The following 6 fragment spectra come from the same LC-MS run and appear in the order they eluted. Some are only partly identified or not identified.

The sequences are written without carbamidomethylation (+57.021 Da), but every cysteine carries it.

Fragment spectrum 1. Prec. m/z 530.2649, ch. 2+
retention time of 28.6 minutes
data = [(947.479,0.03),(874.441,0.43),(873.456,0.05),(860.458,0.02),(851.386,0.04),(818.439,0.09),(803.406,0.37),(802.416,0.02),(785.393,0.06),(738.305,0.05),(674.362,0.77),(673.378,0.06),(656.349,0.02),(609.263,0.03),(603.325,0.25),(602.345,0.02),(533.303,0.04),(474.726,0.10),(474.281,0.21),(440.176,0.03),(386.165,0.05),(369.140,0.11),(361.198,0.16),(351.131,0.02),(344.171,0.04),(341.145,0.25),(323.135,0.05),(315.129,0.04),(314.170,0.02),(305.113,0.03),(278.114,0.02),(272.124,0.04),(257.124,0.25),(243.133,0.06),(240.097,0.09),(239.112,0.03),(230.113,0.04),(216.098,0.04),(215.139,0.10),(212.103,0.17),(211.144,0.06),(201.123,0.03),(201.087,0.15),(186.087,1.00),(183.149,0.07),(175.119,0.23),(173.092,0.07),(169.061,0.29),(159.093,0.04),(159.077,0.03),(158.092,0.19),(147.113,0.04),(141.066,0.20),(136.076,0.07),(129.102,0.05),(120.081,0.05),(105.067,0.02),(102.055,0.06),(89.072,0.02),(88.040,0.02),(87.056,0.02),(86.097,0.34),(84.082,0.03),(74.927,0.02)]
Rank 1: ANAEAQ[+0.9840]LWR (almost certain)
Matched peaks: [(175.119, "y1 +R"), (361.198, "y2 +W"), (474.281, "y3 +L"), (603.325, "y4 +Q[+0.9840]"), (674.362, "y5 +A"), (803.406, "y6 +E"), (874.441, "y7 +A"), (186.087, "b2 +AN"), (257.124, "b3 +A"), (386.165, "b4 +E"), (344.171, "y2-NH3"), (785.393, "y6-H2O"), (169.061, "b2-NH3"), (239.112, "b3-H2O"), (240.097, "b3-NH3"), (369.140, "b4-NH3"), (440.176, "b5-NH3"), (158.092, "a2"), (173.092, "AE-CO internal"), (201.087, "AE internal"), (215.139, "Q[+0.9840]L-CO internal"), (243.133, "Q[+0.9840]L internal"), (272.124, "AEA internal"), (314.170, "AQ[+0.9840]L internal"), (315.129, "NAE internal"), (86.097, "imm. L/I"), (87.056, "imm. N"), (102.055, "imm. E"), (159.093, "imm. W")]

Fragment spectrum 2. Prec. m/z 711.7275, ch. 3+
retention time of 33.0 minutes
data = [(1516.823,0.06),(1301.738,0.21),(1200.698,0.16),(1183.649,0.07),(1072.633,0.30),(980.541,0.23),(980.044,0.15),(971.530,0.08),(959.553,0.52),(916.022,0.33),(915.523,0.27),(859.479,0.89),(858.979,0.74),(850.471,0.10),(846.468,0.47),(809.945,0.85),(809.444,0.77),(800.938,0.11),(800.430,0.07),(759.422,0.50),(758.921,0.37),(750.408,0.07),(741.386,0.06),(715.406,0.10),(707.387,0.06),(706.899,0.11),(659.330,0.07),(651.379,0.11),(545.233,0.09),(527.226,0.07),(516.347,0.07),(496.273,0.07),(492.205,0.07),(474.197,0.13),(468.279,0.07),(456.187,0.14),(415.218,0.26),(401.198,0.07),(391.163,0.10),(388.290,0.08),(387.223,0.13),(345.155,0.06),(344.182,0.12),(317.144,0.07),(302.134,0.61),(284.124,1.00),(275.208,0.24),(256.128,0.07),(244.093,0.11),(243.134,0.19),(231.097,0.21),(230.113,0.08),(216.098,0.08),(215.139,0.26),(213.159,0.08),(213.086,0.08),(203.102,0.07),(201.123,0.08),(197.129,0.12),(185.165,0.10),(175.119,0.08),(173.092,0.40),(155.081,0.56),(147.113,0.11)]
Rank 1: ATEIVTSQTQILSNEQIKK via the M+2 peak (almost certain)
Matched peaks: [(147.113, "y1 +K"), (275.208, "y2 +K"), (388.290, "y3 +I"), (516.347, "y4 +Q"), (846.468, "y7 +SNE"), (959.553, "y8 +L"), (1072.633, "y9 +I"), (1200.698, "y10 +Q"), (1301.738, "y11 +T"), (651.379, "y11 2+"), (715.406, "y12 2+ +Q"), (1516.823, "y13 +S"), (758.921, "y13 2+"), (809.444, "y14 2+ +T"), (858.979, "y15 2+ +V"), (915.523, "y16 2+ +I"), (980.044, "y17 2+ +E"), (173.092, "b2 +AT"), (302.134, "b3 +E"), (415.218, "b4 +I"), (706.899, "y12-NH3 2+"), (750.408, "y13-NH3 2+"), (800.430, "y14-H2O 2+"), (800.938, "y14-NH3 2+"), (850.471, "y15-NH3 2+"), (971.530, "y17-NH3 2+"), (155.081, "b2-H2O"), (284.124, "b3-H2O"), (496.273, "b5-H2O"), (387.223, "a4"), (185.165, "IV-CO internal"), (201.123, "VT internal"), (203.102, "TE-CO internal"), (213.086, "TE-H2O internal"), (213.159, "IV internal"), (215.139, "EI-CO internal"), (216.098, "SQ internal"), (230.113, "QT internal"), (231.097, "TE internal"), (243.134, "EI internal"), (244.093, "NE internal"), (317.144, "TSQ internal"), (344.182, "TEI internal"), (759.422, "y13 2+ M+1"), (809.945, "y14 2+ M+1"), (859.479, "y15 2+ M+1"), (916.022, "y16 2+ M+1"), (980.541, "y17 2+ M+1")]

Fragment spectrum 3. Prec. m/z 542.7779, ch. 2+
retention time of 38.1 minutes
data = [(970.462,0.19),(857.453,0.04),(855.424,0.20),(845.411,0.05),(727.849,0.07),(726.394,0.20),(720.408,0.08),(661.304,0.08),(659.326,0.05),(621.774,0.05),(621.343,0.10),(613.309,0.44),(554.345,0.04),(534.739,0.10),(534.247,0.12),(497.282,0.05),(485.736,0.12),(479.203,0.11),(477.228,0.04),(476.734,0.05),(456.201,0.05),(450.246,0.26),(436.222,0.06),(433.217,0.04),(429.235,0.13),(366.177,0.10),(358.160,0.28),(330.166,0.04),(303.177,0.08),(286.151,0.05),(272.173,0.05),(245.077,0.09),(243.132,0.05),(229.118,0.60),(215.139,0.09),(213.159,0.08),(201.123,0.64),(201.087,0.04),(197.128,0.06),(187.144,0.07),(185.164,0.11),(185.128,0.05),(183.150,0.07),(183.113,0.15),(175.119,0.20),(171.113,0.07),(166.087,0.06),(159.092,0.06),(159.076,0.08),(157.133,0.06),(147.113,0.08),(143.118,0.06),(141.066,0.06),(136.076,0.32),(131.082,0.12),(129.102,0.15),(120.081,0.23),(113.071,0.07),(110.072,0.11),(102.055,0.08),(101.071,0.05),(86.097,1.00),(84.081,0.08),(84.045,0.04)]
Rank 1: LDELYFQR via the M+1 peak (almost certain)
Matched peaks: [(175.119, "y1 +R"), (303.177, "y2 +Q"), (450.246, "y3 +F"), (613.309, "y4 +Y"), (726.394, "y5 +L"), (970.462, "y7 +DE"), (485.736, "y7 2+"), (229.118, "b2 +LD"), (358.160, "b3 +E"), (286.151, "y2-NH3"), (433.217, "y3-NH3"), (476.734, "y7-H2O 2+"), (201.123, "a2"), (330.166, "a3"), (215.139, "EL-CO internal"), (243.132, "EL internal"), (245.077, "DE internal"), (84.045, "imm. E-H2O"), (86.097, "imm. L/I"), (101.071, "imm. Q"), (102.055, "imm. E"), (120.081, "imm. F"), (136.076, "imm. Y")]

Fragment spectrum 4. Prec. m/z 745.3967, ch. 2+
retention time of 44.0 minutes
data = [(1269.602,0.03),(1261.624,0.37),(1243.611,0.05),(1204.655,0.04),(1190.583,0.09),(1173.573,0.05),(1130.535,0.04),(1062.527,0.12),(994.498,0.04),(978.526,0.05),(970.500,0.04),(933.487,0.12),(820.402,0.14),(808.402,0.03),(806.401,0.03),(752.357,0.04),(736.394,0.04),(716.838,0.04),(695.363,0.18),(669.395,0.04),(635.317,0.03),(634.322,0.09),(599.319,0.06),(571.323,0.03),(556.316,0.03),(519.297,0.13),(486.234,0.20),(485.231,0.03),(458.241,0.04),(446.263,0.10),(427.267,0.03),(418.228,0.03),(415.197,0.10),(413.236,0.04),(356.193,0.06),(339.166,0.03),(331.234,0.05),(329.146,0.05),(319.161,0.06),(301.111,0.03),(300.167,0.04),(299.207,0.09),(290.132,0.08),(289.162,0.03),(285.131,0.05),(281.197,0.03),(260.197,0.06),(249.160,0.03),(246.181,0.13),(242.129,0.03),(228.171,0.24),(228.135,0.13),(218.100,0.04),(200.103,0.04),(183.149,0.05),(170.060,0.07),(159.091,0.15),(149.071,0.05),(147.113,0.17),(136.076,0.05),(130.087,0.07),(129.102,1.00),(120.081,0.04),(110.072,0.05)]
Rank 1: VKAQELWDCIVK via the M+1 peak (almost certain)
Matched peaks: [(147.113, "y1 +K"), (246.181, "y2 +V"), (519.297, "y4 +CI"), (634.322, "y5 +D"), (820.402, "y6 +W"), (933.487, "y7 +L"), (1062.527, "y8 +E"), (1190.583, "y9 +Q"), (1261.624, "y10 +A"), (695.363, "y11 2+ +K"), (228.171, "b2 +VK"), (299.207, "b3 +A"), (427.267, "b4 +Q"), (669.395, "b6 +EL"), (970.500, "b8 +WD"), (1130.535, "b9 +C"), (1243.611, "b10 +I"), (129.102, "y1-H2O"), (130.087, "y1-NH3"), (458.241, "y7-H2O 2+"), (281.197, "b3-H2O"), (200.103, "AQ internal"), (329.146, "AQE internal"), (415.197, "LWD internal"), (159.091, "imm. W")]

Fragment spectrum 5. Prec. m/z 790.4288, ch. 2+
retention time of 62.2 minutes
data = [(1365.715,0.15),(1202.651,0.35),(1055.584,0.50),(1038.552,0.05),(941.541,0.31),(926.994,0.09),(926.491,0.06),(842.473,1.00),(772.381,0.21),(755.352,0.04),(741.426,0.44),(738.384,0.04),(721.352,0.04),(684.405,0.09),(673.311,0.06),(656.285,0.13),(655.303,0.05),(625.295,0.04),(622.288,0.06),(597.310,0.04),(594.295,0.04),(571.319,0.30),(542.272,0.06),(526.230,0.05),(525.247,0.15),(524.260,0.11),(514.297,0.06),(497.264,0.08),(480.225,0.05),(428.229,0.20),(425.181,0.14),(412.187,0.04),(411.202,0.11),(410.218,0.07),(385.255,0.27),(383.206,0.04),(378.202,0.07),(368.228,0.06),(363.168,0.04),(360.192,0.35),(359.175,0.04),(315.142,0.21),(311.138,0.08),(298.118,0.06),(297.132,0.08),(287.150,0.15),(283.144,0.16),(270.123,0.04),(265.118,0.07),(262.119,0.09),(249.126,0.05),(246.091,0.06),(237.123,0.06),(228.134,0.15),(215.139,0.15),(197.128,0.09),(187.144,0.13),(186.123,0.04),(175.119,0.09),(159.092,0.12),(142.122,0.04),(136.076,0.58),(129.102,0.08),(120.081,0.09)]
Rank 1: LTYFNVTGLGEPVR[+14.0157] (less likely); LTYFNVTGLGE[+14.0157]PVR (less likely)
Matched peaks (first sequence): [(385.255, "y3 +PVR[+14.0157]"), (514.297, "y4 +E"), (571.319, "y5 +G"), (684.405, "y6 +L"), (741.426, "y7 +G"), (842.473, "y8 +T"), (941.541, "y9 +V"), (1055.584, "y10 +N"), (1202.651, "y11 +F"), (1365.715, "y12 +Y"), (215.139, "b2 +LT"), (378.202, "b3 +Y"), (738.384, "b6 +FNV"), (368.228, "y3-NH3"), (1038.552, "y10-NH3"), (197.128, "b2-H2O"), (360.192, "b3-H2O"), (622.288, "b5-NH3"), (721.352, "b6-NH3"), (187.144, "a2"), (228.134, "GLG internal"), (237.123, "TY-CO internal"), (262.119, "FN internal"), (265.118, "TY internal"), (283.144, "YF-CO internal"), (311.138, "YF internal"), (412.187, "TYF internal"), (425.181, "YFN internal"), (526.230, "TYFN internal"), (120.081, "imm. F"), (136.076, "imm. Y")]

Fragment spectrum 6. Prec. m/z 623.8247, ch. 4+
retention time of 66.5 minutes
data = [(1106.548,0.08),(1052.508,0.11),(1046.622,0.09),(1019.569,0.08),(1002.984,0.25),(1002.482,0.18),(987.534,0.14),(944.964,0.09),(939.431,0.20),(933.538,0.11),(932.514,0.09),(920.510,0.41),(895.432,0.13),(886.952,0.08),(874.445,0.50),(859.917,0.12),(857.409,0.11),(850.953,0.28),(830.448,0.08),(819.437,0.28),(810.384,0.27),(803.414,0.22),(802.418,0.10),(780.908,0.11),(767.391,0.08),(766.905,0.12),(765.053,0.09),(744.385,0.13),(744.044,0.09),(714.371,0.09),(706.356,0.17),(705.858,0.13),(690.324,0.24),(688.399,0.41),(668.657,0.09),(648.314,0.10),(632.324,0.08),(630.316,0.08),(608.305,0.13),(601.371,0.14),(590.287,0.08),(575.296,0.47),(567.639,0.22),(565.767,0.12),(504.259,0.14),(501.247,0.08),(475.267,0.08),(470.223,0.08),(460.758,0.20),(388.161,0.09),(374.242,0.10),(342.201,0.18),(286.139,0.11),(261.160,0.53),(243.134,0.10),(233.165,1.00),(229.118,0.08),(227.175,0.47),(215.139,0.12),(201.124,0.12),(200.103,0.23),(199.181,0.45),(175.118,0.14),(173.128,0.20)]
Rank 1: LFLIDVAVHDENHLAIDAPTMR via the M+2 peak (almost certain)
Matched peaks: [(175.118, "y1 +R"), (504.259, "y4 +PTM"), (575.296, "y5 +A"), (690.324, "y6 +D"), (803.414, "y7 +I"), (874.445, "y8 +A"), (987.534, "y9 +L"), (810.384, "y14 2+"), (859.917, "y15 2+ +V"), (895.432, "y16 2+ +A"), (944.964, "y17 2+ +V"), (630.316, "y17 3+"), (1002.482, "y18 2+ +D"), (668.657, "y18 3+"), (706.356, "y19 3+ +I"), (744.044, "y20 3+ +L"), (261.160, "b2 +LF"), (374.242, "b3 +L"), (857.409, "y8-NH3"), (233.165, "a2"), (199.181, "LI-CO internal"), (201.124, "ID-CO internal"), (227.175, "LI internal"), (229.118, "ID internal"), (286.139, "DVA internal"), (342.201, "LID internal"), (744.385, "y20 3+ M+1"), (1002.984, "y18 2+ M+1")]

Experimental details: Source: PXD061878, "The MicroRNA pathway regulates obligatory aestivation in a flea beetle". The sample material stems from Psylliodes chrysocephalus. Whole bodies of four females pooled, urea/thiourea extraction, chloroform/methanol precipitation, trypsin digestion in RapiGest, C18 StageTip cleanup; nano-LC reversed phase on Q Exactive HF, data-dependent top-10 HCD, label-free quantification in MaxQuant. Digestion protease: trypsin. Note that fragmentation was by HCD.